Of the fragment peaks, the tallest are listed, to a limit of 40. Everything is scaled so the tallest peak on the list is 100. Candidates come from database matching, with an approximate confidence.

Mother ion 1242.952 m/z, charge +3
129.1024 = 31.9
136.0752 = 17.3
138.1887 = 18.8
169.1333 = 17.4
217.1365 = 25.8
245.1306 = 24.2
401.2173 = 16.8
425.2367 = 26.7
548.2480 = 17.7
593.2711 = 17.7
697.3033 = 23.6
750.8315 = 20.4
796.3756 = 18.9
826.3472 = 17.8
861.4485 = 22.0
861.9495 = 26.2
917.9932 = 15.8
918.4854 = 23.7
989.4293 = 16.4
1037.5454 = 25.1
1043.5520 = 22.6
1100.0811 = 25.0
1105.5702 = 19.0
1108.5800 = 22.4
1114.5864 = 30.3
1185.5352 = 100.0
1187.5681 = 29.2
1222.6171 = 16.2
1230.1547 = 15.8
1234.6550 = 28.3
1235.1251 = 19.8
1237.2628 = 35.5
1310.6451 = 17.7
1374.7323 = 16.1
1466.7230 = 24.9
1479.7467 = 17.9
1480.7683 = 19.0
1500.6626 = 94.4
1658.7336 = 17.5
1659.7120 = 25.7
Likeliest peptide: LMYSAMVKLAEELKNISFGTPSMPVYC[+71.0371]NYEAR
Posterior probability: 0.35
Matched peaks: y9 at 1185.5352, y12 at 1500.6626, parent-NH3+++ at 1237.2628, b15++ isotope at 861.9495, a2 at 217.1365, b9 at 1037.5454, b2 at 245.1306, b6 at 697.3033, b10 at 1108.5800, b15++ at 861.4485, y12++ at 750.8315, b20-NH3++ at 1105.5702, b7 at 796.3756, b13 at 1479.7467, y6 at 826.3472, y9++ at 593.2711, b5-H2O at 548.2480, y14 at 1658.7336, imm(Y) at 136.0752, y7 at 989.4293, b16++ at 917.9932

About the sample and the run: The biological source of the sample is Akkermansia muciniphila ATCC BAA-835. Conditions of this sample: strain: MucT (ATCC BAA-835); material: cells; medium: basal medium; treatment: vehicle control; time: 21 h. Proteins were cut into peptides with trypsin. The spectra come from Orbitrap Exploris 480, and fragmentation was by HCD.